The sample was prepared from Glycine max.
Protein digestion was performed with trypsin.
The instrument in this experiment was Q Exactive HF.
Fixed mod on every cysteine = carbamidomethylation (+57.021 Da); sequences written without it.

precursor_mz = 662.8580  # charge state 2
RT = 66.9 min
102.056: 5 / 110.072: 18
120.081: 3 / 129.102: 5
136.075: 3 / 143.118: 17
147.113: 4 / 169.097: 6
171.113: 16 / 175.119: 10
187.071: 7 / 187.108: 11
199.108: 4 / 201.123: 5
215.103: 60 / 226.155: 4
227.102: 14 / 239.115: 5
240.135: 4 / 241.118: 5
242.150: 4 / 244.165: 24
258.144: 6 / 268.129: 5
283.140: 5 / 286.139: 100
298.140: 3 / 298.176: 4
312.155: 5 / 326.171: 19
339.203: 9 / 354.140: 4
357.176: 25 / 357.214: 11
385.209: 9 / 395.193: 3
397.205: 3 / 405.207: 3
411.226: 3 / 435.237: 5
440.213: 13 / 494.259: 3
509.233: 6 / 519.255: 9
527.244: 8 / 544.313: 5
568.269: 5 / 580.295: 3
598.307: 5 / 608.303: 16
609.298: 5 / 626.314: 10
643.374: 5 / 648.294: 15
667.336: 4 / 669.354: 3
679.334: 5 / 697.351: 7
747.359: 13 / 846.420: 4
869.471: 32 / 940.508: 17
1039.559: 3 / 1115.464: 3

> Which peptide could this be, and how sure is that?
* VDAVAPEVNSVPK, 0.99

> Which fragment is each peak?
y1 (147.113) | y2 (244.165) | y5 (544.313) | y6 (643.374) | y8 (869.471) | y8^2+ (435.237) | y9 (940.508) | b2 (215.103) | b3 (286.139) | b4 (385.209) | y1-H2O (129.102) | y2-H2O (226.155) | b3-H2O (268.129) | a2 (187.108) | a3 (258.144) | a4 (357.214) | int. AV-CO (143.118) | int. AP (169.097) | int. AV (171.113) | int. DA (187.071) | int. PE-CO (199.108) | int. PE (227.102) | int. AVA (242.150) | int. APE (298.140) | int. PEV (326.171) | int. AVAP (339.203) | int. DAVA (357.176) | int. VAPE (397.205) | int. PEVN (440.213) | int. PEVNS (527.244) | int. PEVNSV (626.314) | Imm-E (102.056)

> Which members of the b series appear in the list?
b2, b3 and b4.

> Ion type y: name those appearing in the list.
y1, y2, y5, y6, y8 and y9.